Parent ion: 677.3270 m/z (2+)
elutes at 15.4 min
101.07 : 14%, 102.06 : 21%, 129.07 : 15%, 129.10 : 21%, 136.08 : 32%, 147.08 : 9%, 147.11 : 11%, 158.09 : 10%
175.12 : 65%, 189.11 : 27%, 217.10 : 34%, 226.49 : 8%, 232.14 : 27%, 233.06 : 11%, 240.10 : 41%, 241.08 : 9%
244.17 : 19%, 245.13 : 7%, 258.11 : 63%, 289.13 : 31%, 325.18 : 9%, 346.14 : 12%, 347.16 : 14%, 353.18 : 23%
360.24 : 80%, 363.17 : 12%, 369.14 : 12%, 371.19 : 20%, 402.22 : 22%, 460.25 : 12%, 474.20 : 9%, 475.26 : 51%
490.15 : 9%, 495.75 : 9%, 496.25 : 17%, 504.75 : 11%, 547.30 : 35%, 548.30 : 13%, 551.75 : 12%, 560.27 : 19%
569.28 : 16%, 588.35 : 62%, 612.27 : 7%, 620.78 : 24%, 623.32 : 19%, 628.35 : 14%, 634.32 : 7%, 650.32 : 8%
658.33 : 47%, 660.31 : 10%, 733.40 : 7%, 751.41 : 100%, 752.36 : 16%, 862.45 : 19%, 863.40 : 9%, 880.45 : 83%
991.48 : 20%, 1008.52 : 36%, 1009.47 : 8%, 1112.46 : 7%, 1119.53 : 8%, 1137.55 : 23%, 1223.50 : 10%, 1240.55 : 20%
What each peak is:
101.07: imm. Q
102.06: imm. E
129.10: y1-H2O
136.08: imm. Y
147.11: y1
189.11: a2
217.10: b2
233.06: internal CE
240.10: internal EQ-H2O
258.11: internal EQ
346.14: b3
360.24: y3
474.20: b4
475.26: y4
495.75: y8-H2O 2+
496.25: y8-NH3 2+
504.75: y8 2+
560.27: y9-H2O 2+
569.28: y9 2+
588.35: y5
612.27: y10-NH3 2+
620.78: y10 2+
733.40: y6-H2O
751.41: y6
862.45: y7-H2O
880.45: y7
991.48: y8-NH3
1008.52: y8
1119.53: y9-H2O
1137.55: y9
1240.55: y10
Assignment: LCEQEYLDGRK
How sure: near certain, 99%
Next best: none close
Chemical formula: C57H92N16O20S; Calculated mass: 1352.6395 Da; Backbone bonds with an ion: 9 of 10; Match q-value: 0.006; Taxon: Saccharomyces cerevisiae

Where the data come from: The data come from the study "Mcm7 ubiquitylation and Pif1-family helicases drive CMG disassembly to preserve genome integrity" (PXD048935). The origin of the sample is Saccharomyces cerevisiae. Conditions of this sample: strain: W303 background; material: cell extract immunoprecipitate; time: mid S-phase; extract: IgG immunoprecipitation, gel lane cut into 40 slices. The enzyme used for digestion was trypsin. The experiment used Orbitrap Exploris 480 as its mass spectrometer.